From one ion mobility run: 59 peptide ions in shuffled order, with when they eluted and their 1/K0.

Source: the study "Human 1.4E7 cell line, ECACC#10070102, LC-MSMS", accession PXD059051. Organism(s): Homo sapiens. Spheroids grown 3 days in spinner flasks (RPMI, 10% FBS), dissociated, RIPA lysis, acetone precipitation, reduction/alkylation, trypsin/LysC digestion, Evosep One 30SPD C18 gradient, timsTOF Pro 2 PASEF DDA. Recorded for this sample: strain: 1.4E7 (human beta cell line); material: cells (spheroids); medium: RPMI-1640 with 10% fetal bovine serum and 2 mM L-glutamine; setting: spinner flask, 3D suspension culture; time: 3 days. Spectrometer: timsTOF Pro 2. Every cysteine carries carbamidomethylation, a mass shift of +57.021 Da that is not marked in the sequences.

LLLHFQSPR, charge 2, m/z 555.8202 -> 1/K0 0.916, RT 25.1 min
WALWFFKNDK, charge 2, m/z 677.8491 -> 1/K0 0.989, RT 39.2 min
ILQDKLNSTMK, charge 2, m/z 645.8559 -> 1/K0 0.947, RT 14.0 min
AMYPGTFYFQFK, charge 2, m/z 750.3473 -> 1/K0 1.020, RT 38.7 min
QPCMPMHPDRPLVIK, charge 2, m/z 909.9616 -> 1/K0 1.120, RT 21.5 min
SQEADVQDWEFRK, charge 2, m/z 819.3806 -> 1/K0 1.035, RT 21.7 min
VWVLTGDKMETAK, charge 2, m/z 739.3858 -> 1/K0 1.050, RT 24.5 min
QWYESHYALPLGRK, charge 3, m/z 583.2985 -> 1/K0 0.855, RT 25.3 min
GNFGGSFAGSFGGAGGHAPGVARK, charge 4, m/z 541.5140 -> 1/K0 0.834, RT 22.4 min
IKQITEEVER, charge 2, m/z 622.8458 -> 1/K0 0.913, RT 11.6 min
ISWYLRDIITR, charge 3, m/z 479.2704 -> 1/K0 0.759, RT 35.7 min
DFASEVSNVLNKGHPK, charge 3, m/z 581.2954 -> 1/K0 0.834, RT 33.1 min
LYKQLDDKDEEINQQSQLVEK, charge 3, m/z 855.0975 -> 1/K0 0.947, RT 18.3 min
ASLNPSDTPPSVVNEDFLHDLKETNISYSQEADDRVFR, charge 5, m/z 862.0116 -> 1/K0 1.011, RT 36.4 min
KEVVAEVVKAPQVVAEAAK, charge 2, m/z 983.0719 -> 1/K0 1.183, RT 24.6 min
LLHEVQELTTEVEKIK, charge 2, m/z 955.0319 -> 1/K0 1.189, RT 34.1 min
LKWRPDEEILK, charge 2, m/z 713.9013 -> 1/K0 0.987, RT 23.0 min
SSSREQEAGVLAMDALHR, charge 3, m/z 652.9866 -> 1/K0 0.921, RT 26.4 min
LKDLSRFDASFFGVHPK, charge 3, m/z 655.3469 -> 1/K0 0.921, RT 30.8 min
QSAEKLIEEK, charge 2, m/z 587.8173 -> 1/K0 0.905, RT 11.3 min
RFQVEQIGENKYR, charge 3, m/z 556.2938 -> 1/K0 0.833, RT 16.2 min
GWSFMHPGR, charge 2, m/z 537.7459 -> 1/K0 0.845, RT 24.8 min
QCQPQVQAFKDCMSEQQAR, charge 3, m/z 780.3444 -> 1/K0 0.916, RT 20.6 min
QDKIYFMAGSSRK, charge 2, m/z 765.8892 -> 1/K0 1.049, RT 15.5 min
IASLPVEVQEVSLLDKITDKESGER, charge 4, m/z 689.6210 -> 1/K0 0.913, RT 38.9 min
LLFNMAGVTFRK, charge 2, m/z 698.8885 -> 1/K0 0.994, RT 34.7 min
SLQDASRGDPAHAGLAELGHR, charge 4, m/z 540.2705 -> 1/K0 0.816, RT 18.6 min
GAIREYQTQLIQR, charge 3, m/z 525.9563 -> 1/K0 0.769, RT 18.6 min
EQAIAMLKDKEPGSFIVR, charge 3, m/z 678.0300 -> 1/K0 0.885, RT 29.8 min
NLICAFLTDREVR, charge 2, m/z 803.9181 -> 1/K0 1.088, RT 36.3 min
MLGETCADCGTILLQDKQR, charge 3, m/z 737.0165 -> 1/K0 0.988, RT 26.0 min
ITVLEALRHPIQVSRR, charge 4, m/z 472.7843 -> 1/K0 0.774, RT 29.0 min
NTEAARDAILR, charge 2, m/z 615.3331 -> 1/K0 0.905, RT 12.2 min
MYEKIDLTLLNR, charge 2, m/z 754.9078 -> 1/K0 1.041, RT 32.8 min
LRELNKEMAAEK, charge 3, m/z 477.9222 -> 1/K0 0.769, RT 9.2 min
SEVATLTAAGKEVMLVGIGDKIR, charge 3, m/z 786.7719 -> 1/K0 1.032, RT 37.2 min
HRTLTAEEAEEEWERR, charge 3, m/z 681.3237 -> 1/K0 0.911, RT 18.4 min
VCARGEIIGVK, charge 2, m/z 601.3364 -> 1/K0 0.943, RT 13.8 min
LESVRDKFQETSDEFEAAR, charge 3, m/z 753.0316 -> 1/K0 0.949, RT 24.0 min
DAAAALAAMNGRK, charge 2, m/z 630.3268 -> 1/K0 0.974, RT 20.2 min
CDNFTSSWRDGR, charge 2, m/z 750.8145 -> 1/K0 0.982, RT 17.3 min
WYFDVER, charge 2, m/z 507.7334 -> 1/K0 0.830, RT 32.0 min
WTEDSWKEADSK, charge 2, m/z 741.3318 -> 1/K0 0.993, RT 16.4 min
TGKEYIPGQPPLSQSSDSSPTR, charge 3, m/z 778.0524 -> 1/K0 0.944, RT 18.8 min
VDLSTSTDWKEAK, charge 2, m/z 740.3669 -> 1/K0 1.032, RT 18.5 min
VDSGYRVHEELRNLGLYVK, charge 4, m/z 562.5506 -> 1/K0 0.863, RT 30.5 min
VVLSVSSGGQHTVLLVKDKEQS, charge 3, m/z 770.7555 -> 1/K0 1.029, RT 22.9 min
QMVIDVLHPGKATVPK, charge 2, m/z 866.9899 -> 1/K0 1.193, RT 25.9 min
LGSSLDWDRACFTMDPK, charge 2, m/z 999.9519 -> 1/K0 1.230, RT 32.2 min
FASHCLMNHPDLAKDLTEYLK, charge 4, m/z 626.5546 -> 1/K0 0.915, RT 33.8 min
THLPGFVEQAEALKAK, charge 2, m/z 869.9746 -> 1/K0 1.146, RT 27.4 min
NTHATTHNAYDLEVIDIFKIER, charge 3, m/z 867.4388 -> 1/K0 1.051, RT 36.0 min
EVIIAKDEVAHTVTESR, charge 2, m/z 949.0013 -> 1/K0 1.140, RT 18.3 min
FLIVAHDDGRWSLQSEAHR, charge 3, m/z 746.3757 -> 1/K0 0.970, RT 27.3 min
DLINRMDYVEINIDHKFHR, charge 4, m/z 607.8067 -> 1/K0 0.818, RT 32.0 min
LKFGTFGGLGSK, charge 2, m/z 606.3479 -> 1/K0 0.916, RT 27.4 min
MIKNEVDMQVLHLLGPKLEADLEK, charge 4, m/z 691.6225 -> 1/K0 0.923, RT 39.2 min
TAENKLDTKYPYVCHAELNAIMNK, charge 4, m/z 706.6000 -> 1/K0 0.935, RT 27.4 min
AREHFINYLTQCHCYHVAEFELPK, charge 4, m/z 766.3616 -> 1/K0 0.999, RT 31.2 min